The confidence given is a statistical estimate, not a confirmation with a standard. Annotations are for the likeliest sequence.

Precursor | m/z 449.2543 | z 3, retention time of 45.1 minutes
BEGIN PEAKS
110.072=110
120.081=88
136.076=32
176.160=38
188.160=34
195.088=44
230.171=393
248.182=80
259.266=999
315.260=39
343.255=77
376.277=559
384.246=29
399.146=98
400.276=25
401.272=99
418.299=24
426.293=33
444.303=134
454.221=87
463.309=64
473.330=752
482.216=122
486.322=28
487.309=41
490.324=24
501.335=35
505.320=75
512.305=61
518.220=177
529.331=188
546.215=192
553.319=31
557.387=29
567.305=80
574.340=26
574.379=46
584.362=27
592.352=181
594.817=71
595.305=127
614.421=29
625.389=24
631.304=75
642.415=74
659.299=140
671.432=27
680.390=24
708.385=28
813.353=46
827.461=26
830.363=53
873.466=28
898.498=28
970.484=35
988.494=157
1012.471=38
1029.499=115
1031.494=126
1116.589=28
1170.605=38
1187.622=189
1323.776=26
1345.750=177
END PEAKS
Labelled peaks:
  376.277 y1
  473.330 y2
  574.379 y3
  195.088 b2
  399.146 b4
  546.215 b5
  659.299 b6
  970.484 b9
  482.216 b5-CH4SO
  708.385 b7-CH4SO
  518.220 a5
  631.304 a6
  1345.750 precursor
  110.072 imm(H)
  120.081 imm(F)
  230.171 intact tag
Hits:
#1 HGM(ox)GFILTPK(tmt) (almost certain)
PTMs: oxidation on M3 and a TMT 6/10/11-plex tag on K10
Calculated monoisotopic mass: 1344.7427 Da
Explained intensity: 44%

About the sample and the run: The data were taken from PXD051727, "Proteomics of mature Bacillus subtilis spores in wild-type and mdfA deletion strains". Derived from Bacillus subtilis PY79. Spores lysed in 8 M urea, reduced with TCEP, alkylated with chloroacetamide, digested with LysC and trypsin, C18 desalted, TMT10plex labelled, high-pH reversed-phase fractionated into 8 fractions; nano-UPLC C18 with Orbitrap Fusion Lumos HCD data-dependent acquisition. Experimental condition: strain: PY79; material: mature spores; extract: high pH reversed-phase peptide fraction; fraction: 5. The peptides come from proteins digested with trypsin.